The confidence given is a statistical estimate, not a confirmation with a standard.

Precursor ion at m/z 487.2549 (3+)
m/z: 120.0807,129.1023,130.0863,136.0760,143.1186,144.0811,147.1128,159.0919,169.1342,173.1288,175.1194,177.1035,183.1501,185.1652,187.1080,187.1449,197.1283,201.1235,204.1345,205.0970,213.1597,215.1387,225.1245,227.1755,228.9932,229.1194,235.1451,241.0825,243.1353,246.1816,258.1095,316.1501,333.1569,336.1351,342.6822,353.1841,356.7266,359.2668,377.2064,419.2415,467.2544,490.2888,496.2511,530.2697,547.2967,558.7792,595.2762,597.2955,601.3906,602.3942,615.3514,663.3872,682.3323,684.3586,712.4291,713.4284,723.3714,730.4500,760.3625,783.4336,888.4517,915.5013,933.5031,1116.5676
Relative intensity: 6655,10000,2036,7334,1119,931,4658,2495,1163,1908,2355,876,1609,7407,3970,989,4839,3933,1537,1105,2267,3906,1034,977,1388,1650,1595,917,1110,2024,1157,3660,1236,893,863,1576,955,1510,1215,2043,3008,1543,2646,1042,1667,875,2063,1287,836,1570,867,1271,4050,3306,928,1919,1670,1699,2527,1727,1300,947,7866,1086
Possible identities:
* VIMGFEVHQPFR (very strong, 99%)
PTMs: none; Elemental formula: C68H102N18O16S; Error: -0.9 ppm; Matched intensity: 22%; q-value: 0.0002; Precursor neutral mass: 1458.743 Da
Annotated peaks:
ion	m/z
imm F	120.08
y1	175.12
a2	185.17
b2	213.16
internal-MGF	336.14
y5 2+	342.68
y3	419.24
y8 2+	530.27
y4	547.30
y9 2+	558.78
y5	684.36
y6	783.43
y9	1116.57

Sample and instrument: Recorded for this sample: organism: Metallosphaera javensis; material: whole cells; treatment: none (host monoculture). Proteins were subjected to digestion with trypsin. The spectra come from Orbitrap Exploris 480, and fragmentation was by HCD.